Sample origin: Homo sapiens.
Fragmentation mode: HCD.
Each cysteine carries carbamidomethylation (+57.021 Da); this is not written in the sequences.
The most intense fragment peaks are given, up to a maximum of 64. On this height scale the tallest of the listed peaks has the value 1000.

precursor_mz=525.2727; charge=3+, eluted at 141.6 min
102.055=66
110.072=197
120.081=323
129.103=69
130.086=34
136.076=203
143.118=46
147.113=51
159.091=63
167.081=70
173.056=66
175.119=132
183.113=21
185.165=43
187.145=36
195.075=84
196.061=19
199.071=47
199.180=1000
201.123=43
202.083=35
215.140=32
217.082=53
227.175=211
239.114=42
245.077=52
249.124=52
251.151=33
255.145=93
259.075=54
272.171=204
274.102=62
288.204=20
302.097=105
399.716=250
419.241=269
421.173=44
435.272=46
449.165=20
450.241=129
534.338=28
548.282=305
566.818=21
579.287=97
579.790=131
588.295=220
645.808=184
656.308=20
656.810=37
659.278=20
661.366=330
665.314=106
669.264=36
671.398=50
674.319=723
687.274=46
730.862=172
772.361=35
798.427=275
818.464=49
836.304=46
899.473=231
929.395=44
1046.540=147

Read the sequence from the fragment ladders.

Precursor at m/z 525.2727 and 3+, hence neutral mass 1572.796 Da.

Beginning at water plus a proton (19.018), read the y ions from the C-terminus:
y1 175.119: +156.101 = R
y2 272.171: +97.052 = P
y3 419.241: +147.070 = F
y4 548.282: +129.041 = E
y5 661.366: +113.084 = L/I
y6 798.427: +137.061 = H
y7 899.473: +101.046 = T
y8 1046.540: +147.067 = F
What is left from the last y ion to MH+: 527.26 = a gap (residues unknown)

Putting the steps together: [gap 527.26]FTHLEFPR. This is not a full sequence. Each L may be isoleucine.

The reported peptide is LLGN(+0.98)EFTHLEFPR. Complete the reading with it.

527.26: LLGN(+0.98)E, 527.259 by calculation
Total: 1572.794 Da calculated, 1572.796 Da from the precursor.

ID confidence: confident
Marked peaks: a2 = 199.18 | y11++ = 674.32 | y5 = 661.37 | immonium F = 120.08 | y4 = 548.28 | y6 = 798.43 | y3 = 419.24 | y6++ = 399.72 | y7 = 899.47 | y9++ = 588.30 | b2 = 227.18 | y2 = 272.17 | immonium H = 110.07 | y10++ = 645.81 | y12++ = 730.86 | y8 = 1046.54 | y1 = 175.12 | y9-H2O++ 13C = 579.79 | y7++ = 450.24 | y11-H2O++ = 665.31 | int(GN(+0.98)E) = 302.10 | y9-H2O++ = 579.29 | y2-NH3 = 255.15 | immonium E = 102.06 | int(GN(+0.98)) = 173.06 | int(N(+0.98)E-CO) = 217.08 | int(N(+0.98)E) = 245.08 | int(FT) = 249.12 | int(TH) = 239.11 | int(HL) = 251.15 | int(GN(+0.98)EF) = 449.17